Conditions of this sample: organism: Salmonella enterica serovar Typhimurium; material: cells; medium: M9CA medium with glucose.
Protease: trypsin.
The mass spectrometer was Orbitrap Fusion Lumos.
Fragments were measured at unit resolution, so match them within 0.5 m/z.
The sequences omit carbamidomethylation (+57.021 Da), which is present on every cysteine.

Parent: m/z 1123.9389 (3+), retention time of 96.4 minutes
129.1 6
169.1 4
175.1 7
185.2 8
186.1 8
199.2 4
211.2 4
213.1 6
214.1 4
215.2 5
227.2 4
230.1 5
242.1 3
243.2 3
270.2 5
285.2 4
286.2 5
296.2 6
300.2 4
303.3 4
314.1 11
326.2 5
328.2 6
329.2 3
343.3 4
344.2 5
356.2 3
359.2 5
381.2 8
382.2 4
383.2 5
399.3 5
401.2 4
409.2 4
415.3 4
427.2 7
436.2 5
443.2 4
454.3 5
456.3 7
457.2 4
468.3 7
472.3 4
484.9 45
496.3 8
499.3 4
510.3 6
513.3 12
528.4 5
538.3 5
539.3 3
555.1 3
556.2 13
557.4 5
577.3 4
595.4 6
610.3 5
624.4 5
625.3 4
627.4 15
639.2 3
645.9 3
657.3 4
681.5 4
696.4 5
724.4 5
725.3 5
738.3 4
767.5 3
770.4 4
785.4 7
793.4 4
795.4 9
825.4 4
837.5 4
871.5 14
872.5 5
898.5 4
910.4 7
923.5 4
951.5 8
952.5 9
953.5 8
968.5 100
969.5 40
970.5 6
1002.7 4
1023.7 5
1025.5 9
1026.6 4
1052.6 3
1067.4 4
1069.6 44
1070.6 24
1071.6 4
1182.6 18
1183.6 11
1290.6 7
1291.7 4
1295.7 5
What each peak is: {"y1 +R": 175.1, "y2 +Q": 303.3, "y4 +PL": 513.3, "y7 +PFN": 871.5, "y8 +P": 968.5, "y8++": 484.9, "y9 +T": 1069.6, "y10 +I": 1182.6, "y11 +L": 1295.7, "b2 +VL": 213.1, "b3 +D": 328.2, "b6 +GGG": 499.3, "b8 +KP": 724.4, "b9 +L": 837.5, "b10 +D": 952.5, "b19++": 923.5, "y2-H2O": 285.2, "y2-NH3": 286.2, "y4-NH3": 496.3, "y8-NH3": 951.5, "y9-NH3": 1052.6, "a2": 185.2, "a3": 300.2, "b7++ or y5++": 314.1, "y5 or b7": 627.4, "y7 iso1": 872.5, "y8 iso1": 969.5, "y9 iso1": 1070.6, "y10 iso1": 1183.6}
Best match: VLDGGGKPLDGLPAPDTLETGALITPPFNPLQR (99%)
PTMs: none | Formula: C152H245N39O47 | Calculated monoisotopic mass: 3368.7980 Da | Precursor mass error: -0.9 ppm | Bond coverage: 15 of 32 | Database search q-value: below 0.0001 | Observed mass: 3368.795 Da